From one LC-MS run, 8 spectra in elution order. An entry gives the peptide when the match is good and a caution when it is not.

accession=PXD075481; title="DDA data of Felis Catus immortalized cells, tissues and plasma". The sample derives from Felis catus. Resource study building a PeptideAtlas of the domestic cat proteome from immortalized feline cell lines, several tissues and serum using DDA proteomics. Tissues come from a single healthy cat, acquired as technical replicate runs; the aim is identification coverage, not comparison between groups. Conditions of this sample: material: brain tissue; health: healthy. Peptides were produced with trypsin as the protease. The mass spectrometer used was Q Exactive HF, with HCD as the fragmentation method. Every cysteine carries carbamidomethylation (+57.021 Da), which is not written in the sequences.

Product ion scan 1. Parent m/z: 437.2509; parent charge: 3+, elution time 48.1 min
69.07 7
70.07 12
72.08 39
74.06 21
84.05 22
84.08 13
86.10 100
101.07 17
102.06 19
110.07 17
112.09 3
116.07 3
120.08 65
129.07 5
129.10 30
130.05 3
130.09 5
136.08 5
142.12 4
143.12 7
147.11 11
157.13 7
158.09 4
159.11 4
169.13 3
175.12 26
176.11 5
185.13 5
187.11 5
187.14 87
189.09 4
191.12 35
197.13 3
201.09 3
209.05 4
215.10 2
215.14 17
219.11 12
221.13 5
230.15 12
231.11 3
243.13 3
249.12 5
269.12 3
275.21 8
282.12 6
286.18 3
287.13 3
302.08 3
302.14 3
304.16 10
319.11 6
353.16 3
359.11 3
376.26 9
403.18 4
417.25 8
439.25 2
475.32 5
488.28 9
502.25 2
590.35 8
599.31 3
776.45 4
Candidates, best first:
1. TLAFTSVDVTKK, 0.99
Calculated mass: 1308.7289 Da
Matched intensity: 69%
Backbone bonds with an ion: 9 of 11
Organism: Felis catus
Peaks accounted for: 86.10 = Imm-L/I | 187.14 = a2 | 120.08 = Imm-F | 72.08 = Imm-V | 191.12 = int AF-CO | 129.10 = y1-H2O | 74.06 = y1++ | 215.14 = b2 | 84.08 = Imm-K-NH3 | 230.15 = int TK | 219.11 = int AF | 147.11 = y1 | 376.26 = y3 | 275.21 = y2 | 590.35 = y5 | 157.13 = int LA-CO | 130.09 = y1-NH3 | 475.32 = y4 | 249.12 = int FT | 187.11 = int SV | 185.13 = int LA | 221.13 = int FT-CO | 159.11 = int SV-CO | 776.45 = y7 | 189.09 = int TS | 403.18 = int TSVD | 197.13 = b2-H2O | 231.11 = int FT-H2O | 286.18 = b3 | 439.25 = y8++ | 215.10 = int VD

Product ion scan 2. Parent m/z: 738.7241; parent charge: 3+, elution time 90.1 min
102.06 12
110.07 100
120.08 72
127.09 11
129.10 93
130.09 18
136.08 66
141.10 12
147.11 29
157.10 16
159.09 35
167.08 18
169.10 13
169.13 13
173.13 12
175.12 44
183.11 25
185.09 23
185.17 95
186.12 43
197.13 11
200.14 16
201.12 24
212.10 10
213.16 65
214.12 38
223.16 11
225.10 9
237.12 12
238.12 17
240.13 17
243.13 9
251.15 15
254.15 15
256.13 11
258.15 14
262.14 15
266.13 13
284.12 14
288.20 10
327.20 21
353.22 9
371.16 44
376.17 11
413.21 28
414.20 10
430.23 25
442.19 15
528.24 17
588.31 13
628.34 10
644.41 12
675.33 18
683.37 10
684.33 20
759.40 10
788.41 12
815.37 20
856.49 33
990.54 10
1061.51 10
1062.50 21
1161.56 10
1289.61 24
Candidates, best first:
1. NVLLHQVGEIWHISASPADK, 0.90
Calculated mass: 2213.1593 Da
Matched intensity: 37%
Backbone bonds with an ion: 8 of 19
Organism: Felis catus
Peaks accounted for: 110.07 = Imm-H | 129.10 = y1-H2O | 371.16 = int SPAD | 186.12 = a2 | 214.12 = b2 | 159.09 = Imm-W | 147.11 = y1 | 430.23 = y4 | 327.20 = b3 | 130.09 = y1-NH3 | 675.33 = y7 | 238.12 = int ASP-H2O | 262.14 = y2 | 284.12 = int PAD | 788.41 = y8 | 102.06 = Imm-E | 256.13 = int ASP | 414.20 = int QVGE | 990.54 = b9

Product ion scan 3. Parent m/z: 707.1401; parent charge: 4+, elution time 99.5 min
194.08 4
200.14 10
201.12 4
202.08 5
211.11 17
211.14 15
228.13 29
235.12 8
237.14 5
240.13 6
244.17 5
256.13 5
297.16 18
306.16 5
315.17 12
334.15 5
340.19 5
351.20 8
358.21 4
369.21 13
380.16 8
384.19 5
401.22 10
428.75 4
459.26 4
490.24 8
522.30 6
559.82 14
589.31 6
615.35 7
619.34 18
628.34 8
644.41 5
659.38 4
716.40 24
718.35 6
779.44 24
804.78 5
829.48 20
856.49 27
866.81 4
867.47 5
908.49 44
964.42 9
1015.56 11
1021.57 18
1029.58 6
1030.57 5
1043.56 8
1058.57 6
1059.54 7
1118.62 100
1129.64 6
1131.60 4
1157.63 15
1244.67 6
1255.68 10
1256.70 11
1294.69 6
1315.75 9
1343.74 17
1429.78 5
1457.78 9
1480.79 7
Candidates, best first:
1. LNSVQSSERPLFLVHPIEGSITVFR, 0.90
Calculated mass: 2824.5236 Da
Matched intensity: 53%
Backbone bonds with an ion: 9 of 24
Organism: Felis catus
Peaks accounted for: 1118.62 = y10 | 908.49 = y8 | 228.13 = b2 | 779.44 = y7 | 619.34 = y11-H2O++ | 1021.57 = y9 | 297.16 = b3-H2O | 211.11 = b2-NH3 | 211.14 = int PL | 559.82 = y10++ | 315.17 = b3 | 200.14 = a2 | 1255.68 = y11 | 628.34 = y11++ | 235.12 = int HP | 1043.56 = b19-H2O++ | 522.30 = y4 | 804.78 = y21+++ | 340.19 = int PIE | 202.08 = int NS | 237.14 = int VH | 201.12 = int SI | 866.81 = y23+++

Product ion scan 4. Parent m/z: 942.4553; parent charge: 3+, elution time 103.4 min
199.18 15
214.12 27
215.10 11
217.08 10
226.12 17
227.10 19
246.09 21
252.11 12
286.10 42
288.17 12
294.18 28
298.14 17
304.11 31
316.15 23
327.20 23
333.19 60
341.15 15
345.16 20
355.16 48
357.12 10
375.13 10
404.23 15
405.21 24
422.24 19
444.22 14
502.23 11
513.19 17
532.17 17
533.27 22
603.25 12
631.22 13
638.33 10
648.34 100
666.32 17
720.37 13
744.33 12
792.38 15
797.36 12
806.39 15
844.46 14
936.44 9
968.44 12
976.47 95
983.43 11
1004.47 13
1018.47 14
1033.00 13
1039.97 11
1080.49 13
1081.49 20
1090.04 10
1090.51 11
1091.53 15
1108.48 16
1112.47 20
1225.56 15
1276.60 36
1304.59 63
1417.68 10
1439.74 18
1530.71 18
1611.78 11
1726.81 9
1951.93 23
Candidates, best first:
1. SSEMNVLIPQDGDYREFPVPEQFK, 0.90
Calculated mass: 2824.3378 Da
Matched intensity: 61%
Backbone bonds with an ion: 11 of 23
Organism: Felis catus
Peaks accounted for: 648.34 = y5 | 976.47 = y16++ | 355.16 = int PEQ | 286.10 = b3-H2O | 304.11 = b3 | 294.18 = y2 | 214.12 = int NV | 405.21 = y3-NH3 | 1951.93 = y16 | 316.15 = y5-NH3++ | 327.20 = int NVL | 533.27 = y4-H2O | 246.09 = int MN | 345.16 = int MNV | 227.10 = int PE | 422.24 = y3 | 1439.74 = y11 | 226.12 = int PQ | 513.19 = int PQDGD | 532.17 = b5-NH3 | 806.39 = y13++ | 341.15 = int PQD | 404.23 = y3-H2O | 844.46 = y7 | 1033.00 = y17++ | 720.37 = y11++ | 744.33 = b7-NH3 | 502.23 = int PEQF | 1039.97 = b18++ | 1611.78 = y13 | 217.08 = int SE | 375.13 = int EMN | 357.12 = int EMN-H2O | 936.44 = prec-H2O+++ | 1726.81 = y14

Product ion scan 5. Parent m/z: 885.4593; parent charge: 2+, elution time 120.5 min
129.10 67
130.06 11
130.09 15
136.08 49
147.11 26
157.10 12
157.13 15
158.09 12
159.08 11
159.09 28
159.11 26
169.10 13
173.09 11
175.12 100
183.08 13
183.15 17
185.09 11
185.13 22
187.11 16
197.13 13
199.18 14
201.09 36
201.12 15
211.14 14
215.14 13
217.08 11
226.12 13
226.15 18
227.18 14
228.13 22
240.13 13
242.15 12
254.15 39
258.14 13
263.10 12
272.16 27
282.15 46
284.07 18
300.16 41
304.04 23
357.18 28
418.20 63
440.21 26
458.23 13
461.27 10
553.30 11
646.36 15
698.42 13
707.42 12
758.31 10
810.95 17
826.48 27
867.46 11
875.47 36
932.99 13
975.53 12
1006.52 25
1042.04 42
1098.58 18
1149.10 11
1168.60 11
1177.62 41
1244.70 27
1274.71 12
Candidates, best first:
1. TGFDFNIMVVGQSGLGK, 0.90
Calculated mass: 1768.8818 Da
Matched intensity: 14%
Backbone bonds with an ion: 5 of 16
Organism: Felis catus
Peaks accounted for: 129.10 = y1-H2O | 826.48 = y9-H2O | 147.11 = y1 | 187.11 = y2-NH3 | 646.36 = y7 | 130.09 = y1-NH3 | 975.53 = y10 | 159.08 = b2 | 461.27 = y5

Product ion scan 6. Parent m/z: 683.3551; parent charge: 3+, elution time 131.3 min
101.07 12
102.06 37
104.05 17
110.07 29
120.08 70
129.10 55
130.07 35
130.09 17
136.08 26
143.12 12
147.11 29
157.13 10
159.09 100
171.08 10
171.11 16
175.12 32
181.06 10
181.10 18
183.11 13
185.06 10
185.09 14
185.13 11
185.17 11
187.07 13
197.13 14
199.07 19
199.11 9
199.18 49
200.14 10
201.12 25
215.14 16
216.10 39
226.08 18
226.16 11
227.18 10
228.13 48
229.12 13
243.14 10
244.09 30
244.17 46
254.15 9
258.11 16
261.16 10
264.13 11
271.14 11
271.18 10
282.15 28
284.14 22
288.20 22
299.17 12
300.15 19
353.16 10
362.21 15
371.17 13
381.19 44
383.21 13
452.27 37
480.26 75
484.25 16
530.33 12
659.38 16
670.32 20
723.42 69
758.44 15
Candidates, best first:
1. NEPTTPSWLADIPPWVPK, 0.60
Peaks accounted for: 159.09 = Imm-W | 480.26 = int PPWV | 723.42 = y6 | 129.10 = y1-H2O | 244.17 = y2 | 381.19 = int PPW | 216.10 = a2 | 102.06 = Imm-E | 244.09 = b2 | 147.11 = y1 | 282.15 = int PTT-H2O | 670.32 = int PTTPSW | 300.15 = int PTT | 226.08 = b2-H2O | 130.09 = y1-NH3 | 362.21 = y6++ | 371.17 = int PSW | 383.21 = int PWV | 226.16 = y2-H2O | 353.16 = int PSW-H2O

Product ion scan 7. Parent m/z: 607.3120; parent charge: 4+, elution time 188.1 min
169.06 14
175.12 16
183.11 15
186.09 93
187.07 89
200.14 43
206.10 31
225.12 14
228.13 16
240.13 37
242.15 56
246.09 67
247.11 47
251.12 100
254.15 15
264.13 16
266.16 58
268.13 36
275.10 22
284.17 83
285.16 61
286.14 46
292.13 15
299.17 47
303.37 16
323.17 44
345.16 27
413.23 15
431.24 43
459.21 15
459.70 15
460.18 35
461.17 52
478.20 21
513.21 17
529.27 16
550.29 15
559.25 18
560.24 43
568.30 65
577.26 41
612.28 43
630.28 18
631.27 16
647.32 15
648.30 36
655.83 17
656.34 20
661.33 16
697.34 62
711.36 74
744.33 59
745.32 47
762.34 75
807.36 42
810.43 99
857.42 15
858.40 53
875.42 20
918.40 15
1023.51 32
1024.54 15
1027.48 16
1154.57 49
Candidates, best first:
1. QYGEVANLLQGVMNVLEHFHK, 0.99
Calculated mass: 2425.2212 Da
Matched intensity: 73%
Backbone bonds with an ion: 13 of 20
Organism: Felis catus
Peaks accounted for: 810.43 = y6 | 186.09 = int AN | 187.07 = int GE | 284.17 = y2 | 762.34 = b7 | 711.36 = y12-NH3++ | 246.09 = int MN | 568.30 = y4 | 697.34 = y5 | 744.33 = b7-H2O | 266.16 = y2-H2O | 242.15 = int LQ | 858.40 = b8-NH3 | 461.17 = b4-NH3 | 1154.57 = y9 | 299.17 = int ANL | 745.32 = b7-NH3 | 286.14 = int GEV | 200.14 = int NL-CO | 560.24 = b5-NH3 | 431.24 = y3 | 577.26 = b5 | 648.30 = b6 | 268.13 = int GEV-H2O | 460.18 = b4-H2O | 345.16 = int VMN | 275.10 = b2-NH3 | 478.20 = b4 | 656.34 = y11++ 13C | 875.42 = b8 | 630.28 = b6-H2O | 559.25 = b5-H2O | 655.83 = y11++ | 631.27 = b6-NH3 | 264.13 = a2 | 228.13 = int NL | 857.42 = b8-H2O | 292.13 = b2 | 647.32 = y11-NH3++ | 413.23 = y3-H2O | 550.29 = y4-H2O | 169.06 = int GE-H2O

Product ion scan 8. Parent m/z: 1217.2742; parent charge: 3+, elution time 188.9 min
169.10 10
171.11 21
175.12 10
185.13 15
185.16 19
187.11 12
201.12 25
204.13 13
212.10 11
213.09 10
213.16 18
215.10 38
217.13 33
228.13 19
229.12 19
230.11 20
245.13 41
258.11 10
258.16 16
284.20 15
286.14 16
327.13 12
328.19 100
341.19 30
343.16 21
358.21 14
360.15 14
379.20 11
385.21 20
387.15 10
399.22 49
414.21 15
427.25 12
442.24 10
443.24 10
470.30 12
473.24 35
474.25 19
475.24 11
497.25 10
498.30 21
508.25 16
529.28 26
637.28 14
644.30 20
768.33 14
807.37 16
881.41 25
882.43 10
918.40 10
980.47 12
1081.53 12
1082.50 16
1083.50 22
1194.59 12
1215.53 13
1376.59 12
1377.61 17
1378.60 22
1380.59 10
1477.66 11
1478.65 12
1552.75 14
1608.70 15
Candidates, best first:
1. WVQTLSDQVQEEVLNTQVTQELTVLMEETMK, 0.90
Calculated mass: 3648.7903 Da
Matched intensity: 13%
Backbone bonds with an ion: 9 of 30
Organism: Felis catus
Peaks accounted for: 881.41 = y7 | 508.25 = y4 | 258.16 = a2 | 414.21 = b3 | 637.28 = y5 | 768.33 = y6 | 1552.75 = y13 | 980.47 = y8 | 1081.53 = y9 | 379.20 = y3 | 497.25 = b4-H2O